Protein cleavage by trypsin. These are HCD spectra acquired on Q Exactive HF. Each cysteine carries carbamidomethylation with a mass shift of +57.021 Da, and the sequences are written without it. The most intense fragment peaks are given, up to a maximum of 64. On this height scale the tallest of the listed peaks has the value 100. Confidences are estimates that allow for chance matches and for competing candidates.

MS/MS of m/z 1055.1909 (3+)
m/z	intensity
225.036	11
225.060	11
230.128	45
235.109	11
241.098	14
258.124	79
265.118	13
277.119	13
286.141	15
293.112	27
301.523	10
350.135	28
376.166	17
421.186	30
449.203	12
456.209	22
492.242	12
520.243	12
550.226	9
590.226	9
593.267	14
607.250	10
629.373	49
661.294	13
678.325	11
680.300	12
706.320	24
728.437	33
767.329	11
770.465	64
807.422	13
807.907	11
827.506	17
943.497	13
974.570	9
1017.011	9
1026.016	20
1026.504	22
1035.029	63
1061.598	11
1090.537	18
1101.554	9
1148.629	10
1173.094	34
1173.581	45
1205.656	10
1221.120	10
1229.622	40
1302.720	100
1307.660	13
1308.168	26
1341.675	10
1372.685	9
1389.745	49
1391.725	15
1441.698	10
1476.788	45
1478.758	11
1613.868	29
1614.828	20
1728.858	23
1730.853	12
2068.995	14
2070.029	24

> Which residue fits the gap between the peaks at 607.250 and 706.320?
The residue mass of valine (V) is 99.068, which matches the gap of 99.070.

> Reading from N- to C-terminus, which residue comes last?
Arginine, i.e. R.

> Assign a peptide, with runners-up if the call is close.
WAYEGVIFEPSGVDHSSPGSSFVVGGQIVR
ID confidence: very high, 99%

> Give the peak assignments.
a(2)	230.128
internal-AY	235.109
b(2)	258.124
internal-YE-CO	265.118
internal-FE	277.119
internal-EGV	286.141
internal-YE	293.112
internal-YEG	350.135
b(3)	421.186
internal-YEGV	449.203
internal-PSGVD	456.209
b(4)	550.226
internal-PSGVDH	593.267
b(5)	607.250
y(6)	629.373
a(6)	678.325
b(6)	706.320
y(7)	728.437
y(16) 2+	807.422
y(8)	827.506
y(9)	974.570
y(21)-H2O 2+	1026.016
y(21)-NH3 2+	1026.504
y(21) 2+	1035.029
y(10)	1061.598
y(22)-H2O 2+	1090.537
y(11)	1148.629
y(23) 2+	1173.094
y(12)	1205.656
y(24)-NH3 2+	1221.120
y(24) 2+	1229.622
y(13)	1302.720
y(26) 2+	1307.660
y(26) 2+ 13C	1308.168
y(14)	1389.745
y(15)	1476.788
y(16)	1613.868
y(17)	1728.858

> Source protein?
Lysine--tRNA ligase (lysS, A0ABY6I9K9), residues 273 to 302.

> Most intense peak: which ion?
That's y(13) at m/z 1302.720, in other words the last 13 residues (PGSSFVVGGQIVR), charge 1+.